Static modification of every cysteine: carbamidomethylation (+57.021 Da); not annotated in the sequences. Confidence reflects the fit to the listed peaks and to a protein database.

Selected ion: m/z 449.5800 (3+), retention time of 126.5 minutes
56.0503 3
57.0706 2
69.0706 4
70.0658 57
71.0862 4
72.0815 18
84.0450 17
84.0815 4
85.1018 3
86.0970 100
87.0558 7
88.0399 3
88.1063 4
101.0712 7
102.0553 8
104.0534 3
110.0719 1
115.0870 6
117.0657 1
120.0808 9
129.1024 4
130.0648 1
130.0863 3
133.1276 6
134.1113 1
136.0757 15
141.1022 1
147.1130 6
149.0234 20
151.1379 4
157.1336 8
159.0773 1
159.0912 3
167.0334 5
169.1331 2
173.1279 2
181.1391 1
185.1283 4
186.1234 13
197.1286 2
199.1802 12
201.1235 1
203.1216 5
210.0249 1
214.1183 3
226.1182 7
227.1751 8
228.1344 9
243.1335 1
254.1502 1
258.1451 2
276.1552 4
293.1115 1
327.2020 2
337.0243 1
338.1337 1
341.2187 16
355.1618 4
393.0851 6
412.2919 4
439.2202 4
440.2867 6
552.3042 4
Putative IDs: {"ILNVPQ(+0.98)ELYEK": "80%", "ILNVPQELYEK selected as M+1": "15%"}
The extra dalton could be deamidation or an isotope peak.
From protein: Acetyl-CoA carboxylase 1 (ACACA, Q13085)
Protein's organism: Homo sapiens
Neutral mass: 1345.718 Da
Labelled peaks (best match): 70.07 imm P | 72.08 imm V | 84.05 imm E-H2O | 84.08 imm K-NH3 | 86.10 imm L/I | 87.06 imm N | 102.06 imm E | 129.10 y1-H2O | 130.09 y1-NH3 | 136.08 imm Y | 147.11 y1 | 169.13 internal VP-CO | 186.12 internal NV-CO | 197.13 internal VP | 199.18 a2 | 214.12 internal NV | 227.18 b2 | 228.13 internal LN | 243.13 internal EL | 258.15 y2-H2O | 276.16 y2 | 293.11 internal YE | 327.20 internal LNV | 341.22 b3 | 412.29 a4 | 439.22 y3 | 440.29 b4 | 552.30 y4

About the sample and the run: Sample origin: Homo sapiens. Recorded for this sample: method: BioID (BirA* proximity labelling, streptavidin pulldown); treatment: bait MCM2. Peptides were generated by digestion with trypsin. The peptide ions were fragmented by HCD.